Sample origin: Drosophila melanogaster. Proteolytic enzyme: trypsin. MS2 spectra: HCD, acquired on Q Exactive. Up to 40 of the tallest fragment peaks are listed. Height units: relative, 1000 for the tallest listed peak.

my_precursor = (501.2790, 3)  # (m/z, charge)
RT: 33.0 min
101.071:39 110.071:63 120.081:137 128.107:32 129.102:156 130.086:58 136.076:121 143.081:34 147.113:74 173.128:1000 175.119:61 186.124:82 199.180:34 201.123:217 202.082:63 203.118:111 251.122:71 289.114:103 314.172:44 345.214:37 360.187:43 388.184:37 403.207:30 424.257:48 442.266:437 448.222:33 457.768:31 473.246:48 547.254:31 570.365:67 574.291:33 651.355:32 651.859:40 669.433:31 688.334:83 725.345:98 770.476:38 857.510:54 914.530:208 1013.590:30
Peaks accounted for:
147.113 → y1 +K
345.214 → y3 +PT
442.266 → y4 +P
570.365 → y5 +K
669.433 → y6 +V
770.476 → y7 +T
857.510 → y8 +S
914.530 → y9 +G
457.768 → y9++
1013.590 → y10 +V
651.355 → y13++ +SSN
201.123 → b2 +SL
129.102 → y1-H2O
130.086 → y1-NH3
424.257 → y4-H2O
173.128 → a2
202.082 → int(SN)
289.114 → int(SSN)
388.184 → int(SSNV)
651.859 → y13++ isotope
Peptide call: SLSSNVGSTVKPPTK, probability 99%
Elemental formula: C64H112N18O23 | Error: +0.3 ppm | Matched intensity: 69% | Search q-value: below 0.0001 | Neutral mass: 1500.815 Da | Stretches of unproven order: S1-L2, S3-N5, P13-T14